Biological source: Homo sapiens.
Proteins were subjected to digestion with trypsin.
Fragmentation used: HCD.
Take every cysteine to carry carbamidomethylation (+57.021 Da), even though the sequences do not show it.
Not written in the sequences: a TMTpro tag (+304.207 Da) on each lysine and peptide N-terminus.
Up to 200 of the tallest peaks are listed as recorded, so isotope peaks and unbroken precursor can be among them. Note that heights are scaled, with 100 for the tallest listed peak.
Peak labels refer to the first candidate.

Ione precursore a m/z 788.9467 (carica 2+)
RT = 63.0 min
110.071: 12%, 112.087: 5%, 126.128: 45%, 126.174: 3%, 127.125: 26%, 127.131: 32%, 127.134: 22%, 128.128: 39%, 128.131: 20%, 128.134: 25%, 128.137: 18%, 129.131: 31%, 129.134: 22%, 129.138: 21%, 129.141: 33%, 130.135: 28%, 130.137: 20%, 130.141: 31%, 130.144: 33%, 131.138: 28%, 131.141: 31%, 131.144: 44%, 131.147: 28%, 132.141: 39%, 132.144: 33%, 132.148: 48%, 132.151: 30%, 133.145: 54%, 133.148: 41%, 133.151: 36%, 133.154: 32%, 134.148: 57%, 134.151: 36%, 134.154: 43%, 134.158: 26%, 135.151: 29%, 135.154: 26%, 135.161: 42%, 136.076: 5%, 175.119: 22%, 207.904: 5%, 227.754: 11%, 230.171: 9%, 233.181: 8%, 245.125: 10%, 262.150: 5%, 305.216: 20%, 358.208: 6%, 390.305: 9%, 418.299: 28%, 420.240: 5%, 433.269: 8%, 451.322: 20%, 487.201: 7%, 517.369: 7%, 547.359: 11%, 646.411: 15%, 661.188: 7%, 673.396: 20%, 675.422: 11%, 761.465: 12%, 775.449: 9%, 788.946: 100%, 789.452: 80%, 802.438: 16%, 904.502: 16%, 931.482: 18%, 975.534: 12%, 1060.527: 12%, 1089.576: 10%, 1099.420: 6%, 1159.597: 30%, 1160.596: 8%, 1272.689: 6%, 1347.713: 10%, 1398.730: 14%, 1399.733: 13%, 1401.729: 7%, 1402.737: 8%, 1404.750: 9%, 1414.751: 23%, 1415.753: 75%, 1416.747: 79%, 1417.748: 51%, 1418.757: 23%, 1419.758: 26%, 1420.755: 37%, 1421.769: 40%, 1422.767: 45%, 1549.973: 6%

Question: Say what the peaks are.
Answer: 112.087: immonium R-NH3 | 126.128: reporter ion | 127.125: reporter ion | 127.131: reporter ion | 127.134: reporter ion | 128.128: reporter ion | 128.131: reporter ion | 128.134: reporter ion | 128.137: reporter ion | 129.131: reporter ion | 129.134: reporter ion | 129.138: reporter ion | 129.141: reporter ion | 130.135: reporter ion | 130.137: reporter ion | 130.141: reporter ion | 130.144: reporter ion | 131.138: reporter ion | 131.141: reporter ion | 131.144: reporter ion | 131.147: reporter ion | 132.141: reporter ion | 132.144: reporter ion | 132.148: reporter ion | 132.151: reporter ion | 133.145: reporter ion | 133.148: reporter ion | 133.151: reporter ion | 133.154: reporter ion | 134.148: reporter ion | 134.151: reporter ion | 134.154: reporter ion | 134.158: reporter ion | 135.151: reporter ion | 135.154: reporter ion | 135.161: reporter ion | 175.119: y1 | 245.125: y2-NH3 | 262.150: y2 | 305.216: whole tag | 358.208: y3-NH3 | 390.305: a1 | 418.299: b1 | 487.201: internal VEEE | 517.369: b2 | 646.411: b3 | 673.396: y6 | 775.449: b4 | 788.946: p²⁺ | 789.452: p²⁺ iso1 | 802.438: y7 | 904.502: b5 | 931.482: y8 | 975.534: b6 | 1060.527: y9 | 1089.576: b7 | 1159.597: y10 | 1160.596: y10 iso1

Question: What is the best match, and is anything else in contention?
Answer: LVEEEANLLSR (very strong, 99%)